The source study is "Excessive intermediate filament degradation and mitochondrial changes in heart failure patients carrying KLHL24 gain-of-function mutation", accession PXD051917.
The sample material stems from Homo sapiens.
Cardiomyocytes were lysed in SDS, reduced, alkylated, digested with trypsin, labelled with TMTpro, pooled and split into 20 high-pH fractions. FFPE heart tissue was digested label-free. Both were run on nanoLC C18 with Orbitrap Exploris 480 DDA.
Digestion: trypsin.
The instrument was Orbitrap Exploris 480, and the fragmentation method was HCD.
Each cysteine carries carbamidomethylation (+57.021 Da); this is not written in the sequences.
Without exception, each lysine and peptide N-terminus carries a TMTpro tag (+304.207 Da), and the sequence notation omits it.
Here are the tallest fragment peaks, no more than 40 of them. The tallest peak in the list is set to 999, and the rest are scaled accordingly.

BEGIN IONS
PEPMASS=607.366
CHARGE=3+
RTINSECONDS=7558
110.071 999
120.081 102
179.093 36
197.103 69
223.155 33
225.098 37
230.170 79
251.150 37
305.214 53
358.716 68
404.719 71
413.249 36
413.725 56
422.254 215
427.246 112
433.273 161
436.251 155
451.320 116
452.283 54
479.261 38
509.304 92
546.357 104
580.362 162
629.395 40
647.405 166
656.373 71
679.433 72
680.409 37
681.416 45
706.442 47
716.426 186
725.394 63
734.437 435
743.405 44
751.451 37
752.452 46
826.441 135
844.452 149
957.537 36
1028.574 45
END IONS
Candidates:
1) FGFSTLALVEK (confident)
Share of listed intensity explained: 26% | Backbone bonds with an ion: 10 of 10 | Source protein: Target of rapamycin complex 2 subunit MAPKAP1 (MAPKAP1, Q9BPZ7) | Protein positions: 257-267 | Precursor neutral mass: 1819.076 Da
Ions assigned:
y1 +K	451.320
y2 +E	580.362
y3 +V	679.433
b1 +F	452.283
b2 +G	509.304
b3 +F	656.373
b4 +S	743.405
b5 +T	844.452
b6 +L	957.537
b7 +A	1028.574
b4-H2O	725.394
b5-H2O	826.441
immonium F	120.081
intact tag	305.214